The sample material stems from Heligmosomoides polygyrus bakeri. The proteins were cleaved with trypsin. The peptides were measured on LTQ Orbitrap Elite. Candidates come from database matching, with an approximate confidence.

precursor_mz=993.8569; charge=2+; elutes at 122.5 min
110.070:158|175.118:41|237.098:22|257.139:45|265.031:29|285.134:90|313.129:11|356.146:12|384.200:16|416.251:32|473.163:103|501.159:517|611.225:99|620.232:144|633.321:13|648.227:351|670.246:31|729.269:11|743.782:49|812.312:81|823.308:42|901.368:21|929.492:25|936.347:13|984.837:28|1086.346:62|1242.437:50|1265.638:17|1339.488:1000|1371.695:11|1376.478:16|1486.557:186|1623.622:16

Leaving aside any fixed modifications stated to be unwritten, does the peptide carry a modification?
Yes, the peptide has methylthio (MMTS) blocking on C2, methylthio (MMTS) blocking on C9 and methylthio (MMTS) blocking on C15.

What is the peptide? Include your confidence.
DC(mmts)VHFPGVC(mmts)NPDATC(mmts)DR (0.99)

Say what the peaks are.
110.070 (Imm-H), 175.118 (y(1)), 257.139 (internal-HF-CO), 265.031 (b(2)), 285.134 (internal-HF), 384.200 (internal-VHF), 473.163 (a(4)), 501.159 (b(4)), 611.225 (y(5)), 620.232 (a(5)), 648.227 (b(5)), 670.246 (y(12)^2+), 743.782 (y(13)^2+), 812.312 (y(14)^2+), 823.308 (y(7)), 901.368 (b(8)), 936.347 (y(16)^2+), 1086.346 (y(9)), 1242.437 (y(11)), 1339.488 (y(12)), 1376.478 (b(12)), 1486.557 (y(13)), 1623.622 (y(14))

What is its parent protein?
ZP domain-containing protein (HPBE_LOCUS13415, A0A3P8AGS5), residues 135 to 151; the same sequence is also encoded elsewhere (other genes: 1).

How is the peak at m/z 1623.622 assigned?
Peak m/z 1623.622 -> y(14): the last 14 residues (HFPGVCNPDATCDR), charge 1+.

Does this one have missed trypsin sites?
The peptide contains none.

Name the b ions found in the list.
b2, b4, b5, b8 and b12.